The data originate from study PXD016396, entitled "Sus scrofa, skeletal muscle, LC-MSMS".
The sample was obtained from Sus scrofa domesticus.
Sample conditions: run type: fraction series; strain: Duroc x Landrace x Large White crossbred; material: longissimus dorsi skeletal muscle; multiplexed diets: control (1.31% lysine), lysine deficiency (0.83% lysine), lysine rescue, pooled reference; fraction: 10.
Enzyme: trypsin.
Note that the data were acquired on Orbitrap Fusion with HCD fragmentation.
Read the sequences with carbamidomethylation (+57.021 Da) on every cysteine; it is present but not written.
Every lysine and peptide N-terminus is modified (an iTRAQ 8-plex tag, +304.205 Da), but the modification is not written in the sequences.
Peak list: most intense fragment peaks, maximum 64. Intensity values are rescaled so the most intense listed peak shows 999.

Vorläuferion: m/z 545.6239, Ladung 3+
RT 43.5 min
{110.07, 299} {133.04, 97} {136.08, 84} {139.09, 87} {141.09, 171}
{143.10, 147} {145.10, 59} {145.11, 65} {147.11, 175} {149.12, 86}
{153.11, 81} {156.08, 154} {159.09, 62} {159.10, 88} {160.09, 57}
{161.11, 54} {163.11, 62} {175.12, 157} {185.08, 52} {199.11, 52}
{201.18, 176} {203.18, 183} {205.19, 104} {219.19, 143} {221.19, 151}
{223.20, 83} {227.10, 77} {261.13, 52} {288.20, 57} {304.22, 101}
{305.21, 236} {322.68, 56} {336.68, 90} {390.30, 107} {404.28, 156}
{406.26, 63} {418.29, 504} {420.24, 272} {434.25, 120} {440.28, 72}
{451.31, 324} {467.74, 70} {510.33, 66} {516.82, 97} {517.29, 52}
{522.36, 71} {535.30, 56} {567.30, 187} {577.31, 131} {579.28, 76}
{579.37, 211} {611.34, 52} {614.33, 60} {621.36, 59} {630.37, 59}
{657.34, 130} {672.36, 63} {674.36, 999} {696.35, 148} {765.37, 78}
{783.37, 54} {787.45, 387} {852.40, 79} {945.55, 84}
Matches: {"DFESCLGAK": 0.99}
Formula: C57[13C]14H115N17[15N]2O22S
Calculated mass: 1633.8595 Da
Precursor mass error: -5.9 ppm
Intensity explained: 16%
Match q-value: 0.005
Protein match: Cytoplasmic aconitate hydratase (ACO1, A0A0B8RTY4)
Taxon: Sus scrofa
Precursor neutral mass: 1633.850 Da
Residues whose order the peaks leave open: C5-L6, G7-A8
Fragment ions: Imm-C(cam) = 133.04; b1 = 420.24; y1 = 451.31; b2 = 567.30; y3 = 579.37; b3 = 696.35; b4-H2O = 765.37; b4 = 783.37